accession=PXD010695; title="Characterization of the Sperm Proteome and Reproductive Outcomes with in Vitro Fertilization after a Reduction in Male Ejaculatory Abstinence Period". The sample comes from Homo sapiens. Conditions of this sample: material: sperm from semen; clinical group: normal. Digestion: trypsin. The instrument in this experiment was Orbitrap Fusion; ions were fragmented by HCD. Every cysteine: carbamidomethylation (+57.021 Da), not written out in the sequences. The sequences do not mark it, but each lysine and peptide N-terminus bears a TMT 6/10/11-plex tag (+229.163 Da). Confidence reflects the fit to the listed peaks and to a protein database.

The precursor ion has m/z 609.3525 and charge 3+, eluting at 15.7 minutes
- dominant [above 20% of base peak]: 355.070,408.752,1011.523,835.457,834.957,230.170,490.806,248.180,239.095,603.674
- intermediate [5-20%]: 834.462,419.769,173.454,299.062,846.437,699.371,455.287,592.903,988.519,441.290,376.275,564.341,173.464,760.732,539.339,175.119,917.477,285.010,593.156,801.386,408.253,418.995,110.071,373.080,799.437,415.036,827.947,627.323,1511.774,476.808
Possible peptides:
- KHNAAFCYK (prob. 0.99)
Mods: only the fixed ones; Formula: C75[13C]12H135N18[15N]3O19S; Intensity explained: 26%; Bond coverage: 6 of 8; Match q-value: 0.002; Source protein: Sorbitol dehydrogenase (SORD, Q00796); Location: 134-142; Organism: Homo sapiens
Labelled peaks:
| m/z | ion |
|---|---|
| 110.071 | H immonium |
| 230.170 | intact tag |
| 376.275 | y1 |
| 419.769 | b3^2 |
| 455.287 | b4^2 |
| 490.806 | b5^2 |
| 539.339 | y2 |
| 564.341 | b6^2 |
| 603.674 | p-NH3^3 |
| 699.371 | y3 |
| 846.437 | y4 |
| 917.477 | y5 |
| 988.519 | y6 |